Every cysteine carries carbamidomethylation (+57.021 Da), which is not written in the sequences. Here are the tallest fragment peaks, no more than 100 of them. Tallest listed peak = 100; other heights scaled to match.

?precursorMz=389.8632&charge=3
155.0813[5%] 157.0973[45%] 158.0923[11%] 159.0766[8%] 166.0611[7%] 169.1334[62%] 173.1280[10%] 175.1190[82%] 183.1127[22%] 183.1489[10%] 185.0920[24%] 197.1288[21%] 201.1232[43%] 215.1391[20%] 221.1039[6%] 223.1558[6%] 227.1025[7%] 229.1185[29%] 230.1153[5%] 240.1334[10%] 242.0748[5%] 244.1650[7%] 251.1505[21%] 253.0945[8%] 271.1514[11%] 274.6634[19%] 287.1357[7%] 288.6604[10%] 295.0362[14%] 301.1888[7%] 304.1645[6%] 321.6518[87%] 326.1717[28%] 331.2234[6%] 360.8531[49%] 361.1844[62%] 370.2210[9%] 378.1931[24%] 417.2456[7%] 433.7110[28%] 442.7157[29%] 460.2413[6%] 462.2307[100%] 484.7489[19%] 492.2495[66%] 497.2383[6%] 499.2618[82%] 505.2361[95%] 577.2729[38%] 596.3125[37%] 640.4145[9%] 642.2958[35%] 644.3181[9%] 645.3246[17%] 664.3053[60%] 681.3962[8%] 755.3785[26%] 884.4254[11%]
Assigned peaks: 175.1190 y1; 505.2361 y5; 642.2958 y6; 321.6518 y6^2; 755.3785 y7; 378.1931 y7^2; 884.4254 y8; 442.7157 y8^2; 492.2495 y9^2; 360.8531 y10^3; 185.0920 b2; 497.2383 b10^2; 158.0923 y1-NH3; 433.7110 y8-H2O^2; 157.0973 a2; 326.1717 int PVE; 361.1844 y10^3 isotope
First choice: SPVELHDGGTR
Match probability: 99%
PTMs: none
Formula: C48H78N16O18
Theoretical neutral mass: 1166.5680 Da
Error: -0.2 ppm
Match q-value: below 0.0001
Protein: Transcriptional regulator, RpiR family (SPO1826, Q5LSE2)
Position in protein: 80-90
Observed mass: 1166.568 Da

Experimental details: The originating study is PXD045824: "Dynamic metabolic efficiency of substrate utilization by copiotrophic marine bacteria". Species listed for the study: Alteromonas macleodii and Ruegeria pomeroyi DSS-3. Sample conditions: strain: DSS-3; material: cells; medium: acetate. The protease used was trypsin. Note that the instrument was Orbitrap Fusion.